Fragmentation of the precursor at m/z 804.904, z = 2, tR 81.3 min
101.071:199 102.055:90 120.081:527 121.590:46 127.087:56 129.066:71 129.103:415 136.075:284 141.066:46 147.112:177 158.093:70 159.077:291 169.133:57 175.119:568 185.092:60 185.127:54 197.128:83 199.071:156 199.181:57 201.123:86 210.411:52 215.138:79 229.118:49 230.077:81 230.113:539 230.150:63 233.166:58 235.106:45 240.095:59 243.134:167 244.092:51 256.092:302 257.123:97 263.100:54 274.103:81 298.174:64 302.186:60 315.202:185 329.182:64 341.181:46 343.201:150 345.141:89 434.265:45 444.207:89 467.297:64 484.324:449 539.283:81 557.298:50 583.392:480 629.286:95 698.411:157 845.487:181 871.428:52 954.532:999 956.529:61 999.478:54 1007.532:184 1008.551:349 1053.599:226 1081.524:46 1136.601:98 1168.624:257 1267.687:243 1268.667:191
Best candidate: DTGAQQYFDVPLVR - 0.99
Modifications: none | Share of listed intensity explained: 44% | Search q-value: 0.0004 | Observed mass: 1607.793 Da | Residues whose order the peaks leave open: D1-G3, F8-D9, P11-V13
Fragment assignments: 175.119 [y1] | 484.324 [y4] | 583.392 [y5] | 845.487 [y7] | 1008.551 [y8] | 1136.601 [y9] | 274.103 [b3] | 345.141 [b4] | 158.093 [y1-17] | 467.297 [y4-17] | 199.071 [b2-18] | 256.092 [b3-18] | 230.113 [internal-TGA] | 257.123 [internal-GAQ] | 101.071 [immonium Q] | 120.081 [immonium F] | 136.075 [immonium Y]

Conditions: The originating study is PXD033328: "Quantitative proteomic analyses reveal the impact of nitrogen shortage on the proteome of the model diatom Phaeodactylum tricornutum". The sample was taken from Phaeodactylum tricornutum. Proteins were cut into peptides with trypsin. Fragmentation was carried out by HCD, with Q Exactive HF as the instrument.